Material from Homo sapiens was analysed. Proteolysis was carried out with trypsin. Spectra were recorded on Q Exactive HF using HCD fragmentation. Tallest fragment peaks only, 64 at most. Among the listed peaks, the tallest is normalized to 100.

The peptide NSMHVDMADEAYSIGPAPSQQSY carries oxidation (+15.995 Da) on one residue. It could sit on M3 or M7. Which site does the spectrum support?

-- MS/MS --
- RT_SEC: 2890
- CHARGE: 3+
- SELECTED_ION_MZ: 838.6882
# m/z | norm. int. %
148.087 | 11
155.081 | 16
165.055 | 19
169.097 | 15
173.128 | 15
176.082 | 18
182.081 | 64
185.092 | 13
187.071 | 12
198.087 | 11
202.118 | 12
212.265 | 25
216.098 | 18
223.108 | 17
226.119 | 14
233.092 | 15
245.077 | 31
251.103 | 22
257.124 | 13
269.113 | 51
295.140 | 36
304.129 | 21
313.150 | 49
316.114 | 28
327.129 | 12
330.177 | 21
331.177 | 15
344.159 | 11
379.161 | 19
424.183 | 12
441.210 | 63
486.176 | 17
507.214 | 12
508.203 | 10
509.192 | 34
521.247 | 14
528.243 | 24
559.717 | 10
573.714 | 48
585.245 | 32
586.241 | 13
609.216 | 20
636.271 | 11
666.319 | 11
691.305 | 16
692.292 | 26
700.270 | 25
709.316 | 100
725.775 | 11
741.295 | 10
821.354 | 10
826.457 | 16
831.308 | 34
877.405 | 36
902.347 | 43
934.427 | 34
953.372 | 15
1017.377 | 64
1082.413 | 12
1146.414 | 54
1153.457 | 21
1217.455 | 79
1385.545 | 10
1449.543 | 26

The site of modification is M3; the peptide is NSM(ox)HVDMADEAYSIGPAPSQQSY. It is M3, and not M7, that fits b4 at 486.176, b5 at 585.245 and b6 at 700.270.

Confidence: very strong, 98%
Peak annotations:
m/z 709.316: y6
m/z 1217.455: b11
m/z 1017.377: b9
m/z 182.081: y1
m/z 441.210: internal-PSQQ
m/z 1146.414: b10
m/z 269.113: y2
m/z 313.150: internal-PSQ
m/z 573.714: b10 2+
m/z 902.347: b8
m/z 295.140: internal-PSQ-H2O
m/z 877.405: y8
m/z 831.308: b7
m/z 509.192: b9 2+
m/z 934.427: y9
m/z 585.245: b5
m/z 245.077: internal-DE
m/z 316.114: internal-ADE
m/z 692.292: y6-NH3
m/z 1449.543: b13-H2O
m/z 700.270: b6
m/z 528.243: internal-PSQQS
m/z 251.103: y2-H2O
m/z 1153.457: b11-CH4SO
m/z 379.161: y3-H2O
m/z 216.098: internal-SQ
m/z 486.176: b4
m/z 691.305: y6-H2O
m/z 155.081: internal-GP
m/z 953.372: b9-CH4SO
m/z 169.097: internal-PA
m/z 226.119: internal-GPA
m/z 521.247: b5-CH4SO
m/z 185.092: internal-PS
m/z 257.124: internal-QQ
m/z 187.071: internal-AD
m/z 344.159: internal-SQQ
m/z 198.087: internal-SQ-H2O
m/z 636.271: b6-CH4SO
m/z 508.203: y4-NH3